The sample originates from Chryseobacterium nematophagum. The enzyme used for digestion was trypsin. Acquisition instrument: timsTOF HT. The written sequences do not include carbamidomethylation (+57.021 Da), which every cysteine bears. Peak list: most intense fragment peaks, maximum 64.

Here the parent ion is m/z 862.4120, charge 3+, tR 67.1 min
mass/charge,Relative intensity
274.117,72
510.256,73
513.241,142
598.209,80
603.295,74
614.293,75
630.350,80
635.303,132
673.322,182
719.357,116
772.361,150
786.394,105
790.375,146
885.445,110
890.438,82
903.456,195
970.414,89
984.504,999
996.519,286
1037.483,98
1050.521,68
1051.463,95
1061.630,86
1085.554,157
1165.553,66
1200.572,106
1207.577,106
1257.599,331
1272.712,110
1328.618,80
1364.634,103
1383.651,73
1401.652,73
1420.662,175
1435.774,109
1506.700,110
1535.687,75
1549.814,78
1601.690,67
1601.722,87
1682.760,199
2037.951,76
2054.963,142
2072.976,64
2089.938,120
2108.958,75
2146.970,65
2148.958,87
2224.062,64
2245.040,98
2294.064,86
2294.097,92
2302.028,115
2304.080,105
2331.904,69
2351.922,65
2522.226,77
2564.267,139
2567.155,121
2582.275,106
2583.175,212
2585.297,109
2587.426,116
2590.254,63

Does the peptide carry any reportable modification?
No, there is none to report.

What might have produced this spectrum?
SWASVTSAIFDYGDTPTLYDFTK
Match confidence: 0.99

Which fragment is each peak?
ion	m/z
b2	274.12
y4	510.26
b5-H2O	513.24
b6-H2O	614.29
y5	673.32
b8-H2O	772.36
b8	790.38
b9-H2O	885.45
b9	903.46
y8	984.50
b10	1050.52
y9	1085.55
b11	1165.55
y10	1200.57
y11	1257.60
b12	1328.62
y12	1420.66
y13	1535.69
b15	1601.72
y14	1682.76
y18-NH3	2037.95
y18	2054.96
y21-H2O	2294.10